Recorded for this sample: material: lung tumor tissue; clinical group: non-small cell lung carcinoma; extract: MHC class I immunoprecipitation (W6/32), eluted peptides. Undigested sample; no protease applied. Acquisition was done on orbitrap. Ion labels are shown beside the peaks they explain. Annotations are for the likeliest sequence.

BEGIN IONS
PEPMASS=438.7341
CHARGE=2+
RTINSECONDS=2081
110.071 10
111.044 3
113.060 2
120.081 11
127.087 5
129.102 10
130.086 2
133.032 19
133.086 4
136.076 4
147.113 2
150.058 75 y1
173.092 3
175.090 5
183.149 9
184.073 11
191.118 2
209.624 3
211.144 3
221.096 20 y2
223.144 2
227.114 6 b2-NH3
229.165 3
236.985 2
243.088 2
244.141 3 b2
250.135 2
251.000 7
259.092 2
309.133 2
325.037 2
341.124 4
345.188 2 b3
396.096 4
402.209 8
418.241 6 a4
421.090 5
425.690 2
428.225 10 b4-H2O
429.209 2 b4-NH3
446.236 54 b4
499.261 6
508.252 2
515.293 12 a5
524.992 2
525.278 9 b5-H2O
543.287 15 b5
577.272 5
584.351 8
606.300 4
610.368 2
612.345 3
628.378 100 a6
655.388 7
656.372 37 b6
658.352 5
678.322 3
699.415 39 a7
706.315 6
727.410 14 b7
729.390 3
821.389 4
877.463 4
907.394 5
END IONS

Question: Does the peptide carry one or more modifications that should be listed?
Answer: None to report.

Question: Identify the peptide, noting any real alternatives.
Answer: SRTTPIAM
Confidence: firm

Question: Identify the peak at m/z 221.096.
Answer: The peak at m/z 221.096 is assigned to y2, which represents the last 2 residues (AM), charge 1+.

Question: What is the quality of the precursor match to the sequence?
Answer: From the calculated m/z, 438.7340, an error of +0.2 ppm follows.

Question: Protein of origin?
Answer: Glycerophosphocholine phosphodiesterase GPCPD1 (GPCPD1, Q9NPB8), residues 540 to 547.

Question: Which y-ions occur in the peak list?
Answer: y1 and y2.